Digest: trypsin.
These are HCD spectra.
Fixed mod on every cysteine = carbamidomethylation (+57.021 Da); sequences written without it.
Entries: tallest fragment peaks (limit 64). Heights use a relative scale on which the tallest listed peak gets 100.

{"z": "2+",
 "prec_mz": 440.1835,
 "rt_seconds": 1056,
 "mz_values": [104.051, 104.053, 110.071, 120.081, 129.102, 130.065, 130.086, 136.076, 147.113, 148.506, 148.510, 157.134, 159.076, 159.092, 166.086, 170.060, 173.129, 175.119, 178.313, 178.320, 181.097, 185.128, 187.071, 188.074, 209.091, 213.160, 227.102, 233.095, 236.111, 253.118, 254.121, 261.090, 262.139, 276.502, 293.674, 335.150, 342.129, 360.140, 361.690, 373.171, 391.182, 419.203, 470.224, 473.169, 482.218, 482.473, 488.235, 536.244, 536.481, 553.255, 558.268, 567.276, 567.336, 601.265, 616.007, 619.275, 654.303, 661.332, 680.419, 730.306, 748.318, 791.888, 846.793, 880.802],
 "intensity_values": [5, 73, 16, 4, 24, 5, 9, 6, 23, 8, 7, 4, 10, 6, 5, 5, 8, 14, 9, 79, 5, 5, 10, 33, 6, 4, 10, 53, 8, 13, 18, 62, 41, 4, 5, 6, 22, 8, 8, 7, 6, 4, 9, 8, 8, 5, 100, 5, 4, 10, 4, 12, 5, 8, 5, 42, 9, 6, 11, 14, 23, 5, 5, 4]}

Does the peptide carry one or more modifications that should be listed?
No, none.

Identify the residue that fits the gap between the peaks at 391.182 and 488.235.
Observed 97.053, residue mass 97.053, matched to proline (P).

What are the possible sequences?
MEMPEDK
Probability correct: 99%

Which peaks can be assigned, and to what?
104.053 [imm M], 129.102 [y1-H2O], 130.086 [y1-NH3], 147.113 [y1], 209.091 [int(PE-H2O)], 227.102 [int(PE)], 233.095 [a2], 236.111 [y4-NH3(2+)], 261.090 [b2], 262.139 [y2], 342.129 [int(PED)], 373.171 [y3-H2O], 391.182 [y3], 470.224 [y4-H2O], 473.169 [int(MPED)], 488.235 [y4], 601.265 [y5-H2O], 619.275 [y5], 730.306 [y6-H2O], 748.318 [y6]

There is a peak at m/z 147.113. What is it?
m/z 147.113 represents y1, namely the last residue (K), charge 1+.

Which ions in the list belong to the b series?
b2.